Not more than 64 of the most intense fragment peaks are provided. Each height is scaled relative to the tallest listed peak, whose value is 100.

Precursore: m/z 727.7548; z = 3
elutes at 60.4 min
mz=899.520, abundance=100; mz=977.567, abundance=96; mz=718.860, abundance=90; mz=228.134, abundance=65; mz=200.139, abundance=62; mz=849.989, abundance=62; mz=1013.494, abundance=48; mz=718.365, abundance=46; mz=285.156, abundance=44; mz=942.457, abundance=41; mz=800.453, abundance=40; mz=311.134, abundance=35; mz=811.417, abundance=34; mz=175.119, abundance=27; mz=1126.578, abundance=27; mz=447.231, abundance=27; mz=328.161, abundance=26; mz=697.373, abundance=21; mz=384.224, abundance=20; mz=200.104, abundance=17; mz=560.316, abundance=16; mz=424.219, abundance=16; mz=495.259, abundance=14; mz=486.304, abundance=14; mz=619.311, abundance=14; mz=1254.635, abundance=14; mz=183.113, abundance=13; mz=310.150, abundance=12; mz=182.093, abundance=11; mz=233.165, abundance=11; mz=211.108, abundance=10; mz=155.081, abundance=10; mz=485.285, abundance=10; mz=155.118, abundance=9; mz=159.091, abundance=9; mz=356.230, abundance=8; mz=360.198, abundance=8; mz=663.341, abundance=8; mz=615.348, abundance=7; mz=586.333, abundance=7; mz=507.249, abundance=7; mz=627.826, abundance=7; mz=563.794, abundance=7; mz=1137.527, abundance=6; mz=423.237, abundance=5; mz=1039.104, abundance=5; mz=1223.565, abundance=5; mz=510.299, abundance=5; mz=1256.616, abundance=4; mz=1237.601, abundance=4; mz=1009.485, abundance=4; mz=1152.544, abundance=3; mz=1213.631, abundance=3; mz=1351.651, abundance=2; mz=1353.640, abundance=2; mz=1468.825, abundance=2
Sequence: NLGVVVAPHALRLPEEPITR [90%]
Mods: none; Chemical formula: C98H165N29O27; Monoisotopic mass: 2180.2430 Da; Matched intensity: 46%; Bond coverage: 8 of 19; Source protein: Large ribosomal subunit protein bL9m (Mrpl9, Q99N94); Position in protein: 193-212; Neutral mass: 2180.243 Da; Stretches of unproven order: N1-L2, A7-E15, P17-T19
Ions assigned: {"y1": 175.119, "a2": 200.139, "b2-NH3": 211.108, "b2": 228.134, "b3": 285.156, "a4": 356.230, "b4": 384.224, "y4": 486.304, "y5": 615.348, "y14++": 800.453, "y15++": 849.989, "y16++": 899.520, "y18++": 977.567}

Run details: The biological source of the sample is Mus musculus. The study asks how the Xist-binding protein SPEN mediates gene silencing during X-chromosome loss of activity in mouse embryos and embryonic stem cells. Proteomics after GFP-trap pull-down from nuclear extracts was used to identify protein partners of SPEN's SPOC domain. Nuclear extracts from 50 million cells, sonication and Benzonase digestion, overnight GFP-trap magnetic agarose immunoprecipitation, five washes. Conditions of this sample: material: nuclear extract; extract: GFP-trap immunoprecipitate. Proteolysis was carried out with trypsin. Which instrument and fragmentation? Q Exactive HF-X and HCD.